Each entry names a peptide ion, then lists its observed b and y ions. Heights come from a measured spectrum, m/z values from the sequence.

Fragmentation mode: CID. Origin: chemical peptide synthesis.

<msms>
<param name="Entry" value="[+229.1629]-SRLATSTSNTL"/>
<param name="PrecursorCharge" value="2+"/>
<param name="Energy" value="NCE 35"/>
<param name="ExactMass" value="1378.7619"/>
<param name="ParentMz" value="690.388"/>
<masses>233.150 317.202 379.740 423.256 434.225 473.303 517.296 532.291 535.272 574.317 586.387 622.304 624.841 657.424 723.352 758.472 794.389 845.504 946.552 1033.584 1063.574 1147.627 1248.675</masses>
<heights>0.04 0.02 0.02 0.03 0.02 0.11 0.19 0.02 0.06 0.72 0.06 0.04 1.00 0.37 0.03 0.08 0.01 0.08 0.08 0.09 0.03 0.16 0.02</heights>
<annotation>"y(2)" "b(1)" "b(5) 2+" "b(6) 2+" "y(4)" "b(2)" "b(8) 2+" "y(10) 2+" "y(5)" "b(9) 2+" "b(3)" "y(6)" "b(10) 2+" "b(4)" "y(7)" "b(5)" "y(8)" "b(6)" "b(7)" "b(8)" "y(10)" "b(9)" "b(10)"</annotation>
</msms>

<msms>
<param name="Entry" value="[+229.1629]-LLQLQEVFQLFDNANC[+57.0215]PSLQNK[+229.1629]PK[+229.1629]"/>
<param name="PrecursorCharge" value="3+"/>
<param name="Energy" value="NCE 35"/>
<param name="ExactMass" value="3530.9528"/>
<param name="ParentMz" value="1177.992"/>
<masses>343.254 376.276 415.797 456.338 472.818 473.328 536.848 584.397 593.390 636.906 685.432 697.481 765.447 822.469 825.540 830.586 857.987 915.009 944.629 954.582 972.522 1046.057 1053.651 1072.688 1102.599 1166.628 1185.772 1200.719 1240.162 1272.804 1289.696 1328.778 1354.218 1369.857 1418.247 1441.862 1474.789 1529.887 1530.323 1538.818 1578.849 1588.930 1595.360 1643.930 1703.957 1714.967 1818.000 1829.010 1889.037 1944.037</masses>
<heights>0.03 0.03 0.02 0.08 0.10 0.45 0.04 0.22 0.06 0.03 0.47 0.16 0.25 0.19 0.16 0.12 0.17 1.00 0.30 0.37 0.16 0.16 0.58 0.17 0.21 0.08 0.04 0.25 0.16 0.09 0.17 0.27 0.13 0.60 0.13 0.23 0.11 0.44 0.56 0.18 0.02 0.18 0.12 0.17 0.40 0.02 0.07 0.07 0.06 0.06</heights>
<annotation>"b(1)" "y(1)" "y(3) 2+" "b(2)" "y(4) 2+" "y(2)" "y(5) 2+" "b(3)" "y(6) 2+" "y(7) 2+" "y(8) 2+" "b(4)" "y(9) 2+" "y(10) 2+" "b(5)" "y(3)" "y(11) 2+" "y(12) 2+" "y(4)" "b(6)" "y(13) 2+" "y(14) 2+" "b(7)" "y(5)" "y(15) 2+" "y(16) 2+" "y(6)" "b(8)" "y(17) 2+" "y(7)" "y(18) 2+" "b(9)" "y(19) 2+" "y(8)" "y(20) 2+" "b(10)" "y(21) 2+" "y(9)" "b(22) 2+" "y(22) 2+" "b(23) 2+" "b(11)" "y(23) 2+" "y(10)" "b(12)" "y(11)" "b(13)" "y(12)" "b(14)" "y(13)"</annotation>
</msms>

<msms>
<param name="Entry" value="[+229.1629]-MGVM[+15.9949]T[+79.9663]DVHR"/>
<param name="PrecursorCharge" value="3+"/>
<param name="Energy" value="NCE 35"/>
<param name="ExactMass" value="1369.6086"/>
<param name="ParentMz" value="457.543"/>
<masses>156.593 175.119 206.127 263.640 312.178 354.147 361.211 411.246 418.232 427.665 477.199 505.710 517.301 526.273 598.756 664.336 707.287 845.350 854.323 960.377 1059.445</masses>
<heights>0.05 0.45 0.20 0.35 0.57 0.09 0.14 0.52 0.23 0.43 0.06 0.09 1.00 0.20 0.67 0.20 0.10 0.01 0.01 0.14 0.03</heights>
<annotation>"y(2) 2+" "y(1)" "y(3) 2+" "y(4) 2+" "y(2)" "y(5) 2+" "b(1)" "y(3)" "b(2)" "y(6) 2+" "y(7) 2+" "y(8) 2+" "b(3)" "y(4)" "b(8) 2+" "b(4)" "y(5)" "b(5)" "y(6)" "b(6)" "b(7)"</annotation>
</msms>

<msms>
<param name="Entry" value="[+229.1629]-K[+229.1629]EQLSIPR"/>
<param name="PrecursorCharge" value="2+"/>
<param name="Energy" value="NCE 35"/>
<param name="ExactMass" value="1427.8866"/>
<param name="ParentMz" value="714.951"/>
<masses>272.172 385.256 421.740 472.288 479.310 522.826 579.368 585.372 587.428 627.895 716.471 842.473 844.529 957.613 1044.645 1157.729 1254.782</masses>
<heights>0.14 0.05 0.01 0.11 0.17 1.00 0.51 0.11 0.31 0.18 0.01 0.21 0.13 0.16 0.32 0.37 0.11</heights>
<annotation>"y(2)" "y(3)" "y(7) 2+" "y(4)" "b(4) 2+" "b(5) 2+" "b(6) 2+" "y(5)" "b(1)" "b(7) 2+" "b(2)" "y(7)" "b(3)" "b(4)" "b(5)" "b(6)" "b(7)"</annotation>
</msms>

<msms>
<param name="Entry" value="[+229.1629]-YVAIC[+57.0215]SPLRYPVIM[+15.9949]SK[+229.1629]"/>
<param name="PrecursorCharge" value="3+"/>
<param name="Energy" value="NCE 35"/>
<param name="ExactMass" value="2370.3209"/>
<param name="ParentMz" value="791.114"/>
<masses>362.217 376.276 393.234 460.278 463.308 492.302 541.810 563.339 610.343 619.860 645.366 676.423 723.427 724.928 726.897 775.424 822.496 824.958 836.454 848.460 881.500 905.002 919.548 923.486 940.520 955.018 990.055 998.534 1020.539 1082.612 1133.623 1238.713 1289.724 1351.797 1452.787 1648.908 1761.992</masses>
<heights>0.01 0.23 0.54 0.06 0.19 0.35 0.08 0.40 0.12 0.03 1.00 0.45 0.19 0.69 0.53 0.17 0.08 0.29 0.22 0.47 0.45 0.34 0.32 0.46 0.69 0.06 0.38 0.17 0.02 0.14 0.11 0.06 0.02 0.09 0.04 0.02 0.02</heights>
<annotation>"y(4) 2+" "y(1)" "b(1)" "y(6) 2+" "y(2)" "b(2)" "y(7) 2+" "b(3)" "y(3)" "y(8) 2+" "b(9) 2+" "b(4)" "y(4)" "y(10) 2+" "b(10) 2+" "b(11) 2+" "y(5)" "b(12) 2+" "b(5)" "y(12) 2+" "b(13) 2+" "y(13) 2+" "y(6)" "b(6)" "y(14) 2+" "b(14) 2+" "y(15) 2+" "b(15) 2+" "b(7)" "y(7)" "b(8)" "y(8)" "b(9)" "y(9)" "b(10)" "b(12)" "b(13)"</annotation>
</msms>

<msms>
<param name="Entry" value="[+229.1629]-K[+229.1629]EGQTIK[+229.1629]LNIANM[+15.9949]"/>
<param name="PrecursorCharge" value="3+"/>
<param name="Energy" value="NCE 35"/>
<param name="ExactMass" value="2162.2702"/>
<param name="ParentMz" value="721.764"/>
<masses>358.739 451.279 501.803 558.345 736.974 793.516 850.537 907.079 942.598 999.619</masses>
<heights>0.18 0.09 0.18 0.27 0.27 0.36 0.73 0.82 1.00 0.55</heights>
<annotation>"b(2) 2+" "b(4) 2+" "b(5) 2+" "b(6) 2+" "b(7) 2+" "b(8) 2+" "b(9) 2+" "b(10) 2+" "b(11) 2+" "b(12) 2+"</annotation>
</msms>

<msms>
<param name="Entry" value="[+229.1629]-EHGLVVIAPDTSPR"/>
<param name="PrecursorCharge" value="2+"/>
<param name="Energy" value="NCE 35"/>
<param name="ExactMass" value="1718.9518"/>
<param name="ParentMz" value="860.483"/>
<masses>272.172 359.213 372.188 428.730 460.251 489.303 496.272 527.798 553.293 573.348 575.278 584.340 630.861 666.377 672.331 681.380 743.368 765.446 773.427 864.514 955.521 977.598 1048.635 1054.589 1145.688 1167.673 1224.695 1260.715 1361.754 1448.795 1545.847</masses>
<heights>0.05 0.21 0.03 0.02 0.82 0.01 0.16 0.03 0.23 0.07 0.06 0.05 0.06 0.39 0.40 0.12 0.56 1.00 0.05 0.19 0.51 0.50 0.42 0.31 0.02 0.13 0.33 0.70 0.31 0.05 0.09</heights>
<annotation>"y(2)" "b(1)" "y(7) 2+" "y(8) 2+" "y(4)" "b(7) 2+" "b(2)" "y(10) 2+" "b(3)" "b(9) 2+" "y(5)" "y(11) 2+" "b(10) 2+" "b(4)" "y(6)" "y(13) 2+" "y(7)" "b(5)" "b(13) 2+" "b(6)" "y(9)" "b(7)" "b(8)" "y(10)" "b(9)" "y(11)" "y(12)" "b(10)" "y(13)" "b(12)" "b(13)"</annotation>
</msms>

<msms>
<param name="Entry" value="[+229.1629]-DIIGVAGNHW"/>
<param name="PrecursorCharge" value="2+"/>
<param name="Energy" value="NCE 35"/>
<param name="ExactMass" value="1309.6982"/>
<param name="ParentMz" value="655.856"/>
<masses>205.097 292.632 342.156 345.197 456.199 458.281 513.220 553.811 571.365 584.258 628.387 683.326 727.455 740.347 798.492 853.432 855.514 966.516 969.557 1106.616</masses>
<heights>0.01 0.02 0.20 0.10 0.02 0.12 0.08 1.00 0.24 0.21 0.16 0.02 0.50 0.12 0.30 0.07 0.17 0.05 0.92 0.03</heights>
<annotation>"y(1)" "y(5) 2+" "y(2)" "b(1)" "y(3)" "b(2)" "y(4)" "b(9) 2+" "b(3)" "y(5)" "b(4)" "y(6)" "b(5)" "y(7)" "b(6)" "y(8)" "b(7)" "y(9)" "b(8)" "b(9)"</annotation>
</msms>

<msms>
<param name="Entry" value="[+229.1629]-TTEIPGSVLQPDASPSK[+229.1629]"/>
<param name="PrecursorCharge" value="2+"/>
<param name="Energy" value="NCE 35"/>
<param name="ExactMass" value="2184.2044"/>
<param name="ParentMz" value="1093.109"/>
<masses>331.218 376.276 432.266 463.308 560.361 561.308 647.393 674.392 718.430 756.417 771.445 828.466 833.457 915.498 930.509 1014.567 1058.568 1127.651 1171.652 1255.710 1270.720 1357.752 1414.774 1467.789 1511.827 1538.826 1624.911 1625.858 1753.953 1809.943 1855.001</masses>
<heights>0.02 0.05 0.07 0.02 0.34 0.69 0.16 0.71 0.52 0.05 0.02 0.04 0.03 0.10 1.00 0.18 0.10 0.18 0.18 0.63 0.06 0.04 0.04 0.25 0.90 0.05 0.07 0.13 0.01 0.01 0.02</heights>
<annotation>"b(1)" "y(1)" "b(2)" "y(2)" "y(3)" "b(3)" "y(4)" "b(4)" "y(5)" "y(13) 2+" "b(5)" "b(6)" "y(6)" "b(7)" "y(7)" "b(8)" "y(8)" "b(9)" "y(9)" "b(10)" "y(10)" "y(11)" "y(12)" "b(12)" "y(13)" "b(13)" "y(14)" "b(14)" "y(15)" "b(16)" "y(16)"</annotation>
</msms>

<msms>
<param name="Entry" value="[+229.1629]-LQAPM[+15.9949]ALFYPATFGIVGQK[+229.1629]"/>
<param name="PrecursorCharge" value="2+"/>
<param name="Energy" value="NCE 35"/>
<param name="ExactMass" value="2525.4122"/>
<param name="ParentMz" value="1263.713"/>
<masses>471.313 542.350 561.356 660.424 830.530 857.475 970.559 977.598 1078.646 1117.628 1246.736 1280.691 1409.799 1448.781 1549.829 1556.867 1669.952 1696.897 1740.989 1867.003 1966.071 1985.077</masses>
<heights>0.20 0.40 0.33 0.20 0.20 0.13 0.27 0.13 0.13 0.33 1.00 0.40 0.53 0.07 0.07 0.40 0.13 0.07 0.07 0.07 0.13 0.33</heights>
<annotation>"b(2)" "b(3)" "y(3)" "y(4)" "y(6)" "b(6)" "b(7)" "y(7)" "y(8)" "b(8)" "y(10)" "b(9)" "y(11)" "b(11)" "b(12)" "y(12)" "y(13)" "b(13)" "y(14)" "b(15)" "b(16)" "y(16)"</annotation>
</msms>

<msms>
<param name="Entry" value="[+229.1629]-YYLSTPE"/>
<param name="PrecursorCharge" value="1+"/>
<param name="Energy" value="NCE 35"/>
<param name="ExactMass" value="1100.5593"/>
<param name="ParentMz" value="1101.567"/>
<masses>393.234 556.297 669.381 756.413 857.461</masses>
<heights>0.07 0.19 0.31 0.34 1.00</heights>
<annotation>"b(1)" "b(2)" "b(3)" "b(4)" "b(5)"</annotation>
</msms>

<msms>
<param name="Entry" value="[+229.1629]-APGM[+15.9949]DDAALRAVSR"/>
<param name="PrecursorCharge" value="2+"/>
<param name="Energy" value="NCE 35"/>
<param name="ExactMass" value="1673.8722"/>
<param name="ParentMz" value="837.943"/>
<masses>301.207 361.219 422.262 432.257 455.282 479.775 537.289 588.358 602.317 610.806 622.319 657.837 687.843 701.442 707.372 717.344 750.888 772.479 832.371 843.516 903.408 958.543 974.445 1073.570 1087.529 1243.630 1374.679 1413.736 1500.768</masses>
<heights>0.18 0.01 0.03 0.08 0.02 0.03 0.02 0.02 0.03 0.02 0.03 0.02 0.64 0.03 0.04 0.74 0.13 0.08 0.08 0.48 0.02 1.00 0.04 0.04 0.03 0.05 0.07 0.01 0.06</heights>
<annotation>"b(1)" "y(3)" "y(8) 2+" "y(4)" "b(3)" "y(9) 2+" "y(10) 2+" "y(5)" "b(4)" "y(11) 2+" "b(10) 2+" "b(11) 2+" "y(13) 2+" "y(6)" "b(12) 2+" "b(5)" "b(13) 2+" "y(7)" "b(6)" "y(8)" "b(7)" "y(9)" "b(8)" "y(10)" "b(9)" "b(10)" "y(13)" "b(12)" "b(13)"</annotation>
</msms>